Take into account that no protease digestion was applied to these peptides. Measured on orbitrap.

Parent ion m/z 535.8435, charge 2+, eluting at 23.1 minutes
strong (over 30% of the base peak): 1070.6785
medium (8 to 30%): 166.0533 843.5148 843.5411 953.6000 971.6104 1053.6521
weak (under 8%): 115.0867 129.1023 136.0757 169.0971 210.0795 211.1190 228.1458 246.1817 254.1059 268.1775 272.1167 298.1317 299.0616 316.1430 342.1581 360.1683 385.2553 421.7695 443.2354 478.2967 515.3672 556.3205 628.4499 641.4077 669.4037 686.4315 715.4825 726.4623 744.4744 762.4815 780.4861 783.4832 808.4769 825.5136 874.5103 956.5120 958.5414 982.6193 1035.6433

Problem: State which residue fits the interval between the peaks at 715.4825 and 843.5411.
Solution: The difference is 128.0586, which corresponds to glutamine (Q), residue mass 128.0586.

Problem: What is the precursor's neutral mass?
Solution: Applying (m/z − 1.00728) × 2 yields 1069.672 Da.

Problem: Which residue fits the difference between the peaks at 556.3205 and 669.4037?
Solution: The gap comes to 113.0832. The residue that fits is leucine or isoleucine (L/I), residue mass 113.0841.

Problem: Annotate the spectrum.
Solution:
y2 +KV: 246.18
y4 +IR: 515.37
y5 +I: 628.45
y6 +S: 715.48
y7 +Q: 843.54
b2 +AR: 228.15
b4 +QS: 443.24
b5 +I: 556.32
b6 +I: 669.40
b8 +RK: 953.60
y3-NH3: 385.26
y8-NH3: 982.62
b2-NH3: 211.12
b7-NH3: 808.48
a6: 641.41
prec: 1070.68

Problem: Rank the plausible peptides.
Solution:
* ARQSIIRKV (0.99)